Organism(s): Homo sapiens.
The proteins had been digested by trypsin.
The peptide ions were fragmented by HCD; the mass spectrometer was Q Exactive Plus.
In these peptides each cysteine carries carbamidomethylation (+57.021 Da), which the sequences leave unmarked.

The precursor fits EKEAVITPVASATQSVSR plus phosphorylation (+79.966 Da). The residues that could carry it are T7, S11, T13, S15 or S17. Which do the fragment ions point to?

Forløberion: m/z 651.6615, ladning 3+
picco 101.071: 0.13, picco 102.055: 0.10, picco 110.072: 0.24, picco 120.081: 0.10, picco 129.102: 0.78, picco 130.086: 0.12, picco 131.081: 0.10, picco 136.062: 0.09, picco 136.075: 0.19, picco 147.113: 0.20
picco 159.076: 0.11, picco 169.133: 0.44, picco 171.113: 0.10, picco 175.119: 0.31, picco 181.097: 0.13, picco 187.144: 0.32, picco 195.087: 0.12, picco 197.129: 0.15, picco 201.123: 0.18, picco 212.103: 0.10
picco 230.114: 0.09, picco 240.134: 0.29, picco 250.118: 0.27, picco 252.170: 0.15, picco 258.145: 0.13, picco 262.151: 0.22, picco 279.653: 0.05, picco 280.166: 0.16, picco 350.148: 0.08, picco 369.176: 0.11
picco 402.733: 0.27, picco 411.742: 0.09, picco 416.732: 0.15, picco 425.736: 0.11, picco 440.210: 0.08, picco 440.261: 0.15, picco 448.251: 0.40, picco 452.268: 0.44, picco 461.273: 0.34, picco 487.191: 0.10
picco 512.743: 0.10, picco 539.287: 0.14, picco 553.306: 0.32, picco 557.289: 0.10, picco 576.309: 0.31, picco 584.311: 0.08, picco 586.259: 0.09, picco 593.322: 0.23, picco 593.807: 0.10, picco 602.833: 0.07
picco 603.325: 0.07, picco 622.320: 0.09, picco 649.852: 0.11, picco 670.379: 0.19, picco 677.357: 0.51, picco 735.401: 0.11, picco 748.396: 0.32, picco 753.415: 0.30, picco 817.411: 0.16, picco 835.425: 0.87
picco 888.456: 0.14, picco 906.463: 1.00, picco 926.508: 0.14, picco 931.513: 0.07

The modified site is T7, giving EKEAVIT[Phospho]PVASATQSVSR. y8 at 835.425 and y9 at 906.463 can be matched with the modification on T7, but not with it on S11. Compatible with y6 at 677.357, y8 at 835.425 and y9 at 906.463: T7. Not compatible: T13. The ion evidence from y6 at 677.357, y8 at 835.425 and y9 at 906.463 matches a modified T7 and not a modification on S15.

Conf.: confident, 99%
Labelled peaks: 906.46: y9; 835.43: y8; 677.36: y6; 169.13: internal-PV-CO; 448.25: y4; 748.40: y7; 175.12: y1; 576.31: y5; 753.42: b7-H3PO4; 240.13: b2-H2O; 262.15: y2; 670.38: b6; 817.41: y8-H2O; 197.13: internal-PV; 539.29: b5-H2O; 888.46: y9-H2O; 258.15: b2; 101.07: imm Q; 425.74: b8-H3PO4++; 159.08: internal-AS; 649.85: y13-H3PO4++; 369.18: b3-H2O; 171.11: internal-AV; 557.29: b5; 212.10: internal-TQ-H2O; 131.08: internal-AS-CO; 102.06: a1; 230.11: internal-TQ; 440.21: b4-H2O; 279.65: y5-H2O++